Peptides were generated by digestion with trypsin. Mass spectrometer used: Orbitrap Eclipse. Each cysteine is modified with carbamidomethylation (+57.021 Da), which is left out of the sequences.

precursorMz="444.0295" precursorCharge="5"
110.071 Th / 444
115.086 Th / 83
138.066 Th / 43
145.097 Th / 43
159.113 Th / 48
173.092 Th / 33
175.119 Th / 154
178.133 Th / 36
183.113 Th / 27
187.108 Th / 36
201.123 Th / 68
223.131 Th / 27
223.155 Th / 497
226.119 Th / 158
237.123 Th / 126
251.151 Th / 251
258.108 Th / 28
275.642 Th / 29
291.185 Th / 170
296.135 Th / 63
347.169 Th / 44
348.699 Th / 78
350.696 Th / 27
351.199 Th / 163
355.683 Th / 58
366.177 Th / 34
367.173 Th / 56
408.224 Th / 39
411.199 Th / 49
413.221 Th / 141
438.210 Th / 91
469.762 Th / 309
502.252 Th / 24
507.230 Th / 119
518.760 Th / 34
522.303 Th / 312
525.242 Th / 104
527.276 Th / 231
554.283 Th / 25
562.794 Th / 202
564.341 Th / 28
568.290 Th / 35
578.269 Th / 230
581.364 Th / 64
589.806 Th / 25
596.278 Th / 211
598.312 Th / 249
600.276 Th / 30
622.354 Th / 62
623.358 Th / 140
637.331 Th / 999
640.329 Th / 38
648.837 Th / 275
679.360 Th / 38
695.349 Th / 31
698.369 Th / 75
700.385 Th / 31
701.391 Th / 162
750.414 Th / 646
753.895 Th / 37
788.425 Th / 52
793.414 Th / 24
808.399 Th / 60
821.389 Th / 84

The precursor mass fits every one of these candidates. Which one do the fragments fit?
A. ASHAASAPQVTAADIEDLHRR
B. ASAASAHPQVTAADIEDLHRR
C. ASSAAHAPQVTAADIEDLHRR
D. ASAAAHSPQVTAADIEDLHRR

The answer is A. Matching b and y ions: 19 for A, 15 for B, 16 for C and 15 for D.

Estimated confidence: 99%
Explained peaks: 175.119: y1, 581.364: y4, 291.185: y4^2, 348.699: y5^2, 413.221: y6^2, 469.762: y7^2, 527.276: y8^2, 562.794: y9^2, 598.312: y10^2, 648.837: y11^2, 698.369: y12^2, 296.135: b3, 367.173: b4, 438.210: b5, 525.242: b6, 596.278: b7, 347.169: b8^2, 821.389: b9, 411.199: b9^2, 564.341: y4-NH3, 679.360: y5-NH3, 808.399: y6-NH3, 518.760: y8-NH3^2, 554.283: y9-NH3^2, 589.806: y10-NH3^2, 640.329: y11-NH3^2, 507.230: b6-H2O, 578.269: b7-H2O, 502.252: b11-H2O^2, 145.097: int(TA-CO), 173.092: int(TA), 183.113: int(VT-H2O), 201.123: int(VT), 223.155: int(LH-CO), 226.119: int(PQ), 251.151: int(LH), 258.108: int(AAD), 366.177: int(DLH), 110.071: immonium H